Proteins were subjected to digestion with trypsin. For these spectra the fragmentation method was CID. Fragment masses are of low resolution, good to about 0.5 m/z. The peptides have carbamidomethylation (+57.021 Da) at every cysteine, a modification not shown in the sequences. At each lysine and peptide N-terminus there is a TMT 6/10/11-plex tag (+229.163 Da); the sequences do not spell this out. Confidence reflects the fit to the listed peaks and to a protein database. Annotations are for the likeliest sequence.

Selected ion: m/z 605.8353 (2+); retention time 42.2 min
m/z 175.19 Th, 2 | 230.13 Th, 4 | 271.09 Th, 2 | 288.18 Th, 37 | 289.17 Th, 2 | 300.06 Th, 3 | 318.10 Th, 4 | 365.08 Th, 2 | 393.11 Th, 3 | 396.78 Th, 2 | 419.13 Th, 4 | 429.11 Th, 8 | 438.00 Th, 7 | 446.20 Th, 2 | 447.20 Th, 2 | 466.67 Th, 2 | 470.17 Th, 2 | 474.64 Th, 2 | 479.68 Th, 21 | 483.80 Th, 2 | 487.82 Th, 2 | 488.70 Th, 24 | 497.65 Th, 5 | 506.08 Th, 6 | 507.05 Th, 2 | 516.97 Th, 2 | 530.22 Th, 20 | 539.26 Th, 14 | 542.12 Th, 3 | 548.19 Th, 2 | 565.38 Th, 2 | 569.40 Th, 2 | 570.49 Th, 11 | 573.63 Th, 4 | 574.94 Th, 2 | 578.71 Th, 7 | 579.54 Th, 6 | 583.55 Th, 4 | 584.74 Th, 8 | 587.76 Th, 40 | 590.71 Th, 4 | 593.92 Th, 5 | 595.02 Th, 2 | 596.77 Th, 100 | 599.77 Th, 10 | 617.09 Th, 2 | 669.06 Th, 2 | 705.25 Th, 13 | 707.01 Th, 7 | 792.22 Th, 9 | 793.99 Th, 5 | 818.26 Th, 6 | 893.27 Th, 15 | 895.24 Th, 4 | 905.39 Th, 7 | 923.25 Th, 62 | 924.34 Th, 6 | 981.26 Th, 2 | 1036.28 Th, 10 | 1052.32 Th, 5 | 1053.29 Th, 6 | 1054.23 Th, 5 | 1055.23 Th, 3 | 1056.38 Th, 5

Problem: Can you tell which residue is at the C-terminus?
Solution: Residue: arginine (R).

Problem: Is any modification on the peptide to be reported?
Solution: No, nothing to report.

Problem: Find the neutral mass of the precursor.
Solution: The value is 1209.656 Da, the product of (m/z − 1.00728) and 2.

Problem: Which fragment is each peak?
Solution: 288.18 is y2, 818.26 is y7, 393.11 is b1, 923.25 is b6, 1036.28 is b7, 271.09 is y2-NH3, 905.39 is b6-H2O, 365.08 is a1, 596.77 is precursor-H2O++, 924.34 is b6 iso1

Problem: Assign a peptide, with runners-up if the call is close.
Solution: YNSLSELR (high, 95%)

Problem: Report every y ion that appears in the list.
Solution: y2 and y7.

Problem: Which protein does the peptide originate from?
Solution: Leucine-rich repeat transmembrane neuronal protein 1 (Lrrtm1, Q8K377), residues 74 to 81.

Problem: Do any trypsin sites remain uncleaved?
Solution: No site was missed.

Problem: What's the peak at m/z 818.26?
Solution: m/z 818.26, ion y7, the last 7 residues (NSLSELR), charge 1+.